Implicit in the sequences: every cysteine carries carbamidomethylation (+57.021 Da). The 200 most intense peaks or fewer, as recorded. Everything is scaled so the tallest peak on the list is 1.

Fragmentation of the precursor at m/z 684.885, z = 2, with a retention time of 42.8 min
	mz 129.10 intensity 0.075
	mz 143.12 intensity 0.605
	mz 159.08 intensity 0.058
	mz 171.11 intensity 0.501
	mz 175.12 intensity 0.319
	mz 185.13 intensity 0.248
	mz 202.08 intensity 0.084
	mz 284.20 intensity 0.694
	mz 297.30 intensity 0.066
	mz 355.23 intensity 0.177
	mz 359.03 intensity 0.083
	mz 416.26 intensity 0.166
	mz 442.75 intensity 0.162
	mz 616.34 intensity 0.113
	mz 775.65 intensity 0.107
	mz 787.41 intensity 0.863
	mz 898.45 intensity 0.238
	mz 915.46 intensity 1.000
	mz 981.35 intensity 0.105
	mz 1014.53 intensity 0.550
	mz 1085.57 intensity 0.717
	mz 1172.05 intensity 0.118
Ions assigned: y1 at 175.12 | y3 at 416.26 | y5 at 616.34 | y7 at 787.41 | y8 at 915.46 | y9 at 1014.53 | y10 at 1085.57 | b2 at 171.11 | b3 at 284.20 | b4 at 355.23 | y8-NH3 at 898.45 | a2 at 143.12 | internal IA at 185.13
Candidates:
1. GIIAVQGNAEQLR: 99%
Modifications: none; Elemental formula: C58H101N19O19; Share of listed intensity explained: 88%; Bonds covered: 8 of 12; Neutral mass: 1367.755 Da; Residues whose order the peaks leave open: G1-I2, G7-N8, A9-E10, Q11-L12

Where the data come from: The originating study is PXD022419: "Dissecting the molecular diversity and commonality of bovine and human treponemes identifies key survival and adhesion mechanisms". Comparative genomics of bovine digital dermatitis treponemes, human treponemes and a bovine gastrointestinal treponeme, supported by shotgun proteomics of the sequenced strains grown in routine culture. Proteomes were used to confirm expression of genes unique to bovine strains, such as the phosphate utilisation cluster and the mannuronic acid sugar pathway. Recorded for this sample: material: cell pellet. Digestion: trypsin. Mass spectrometer used: Q Exactive.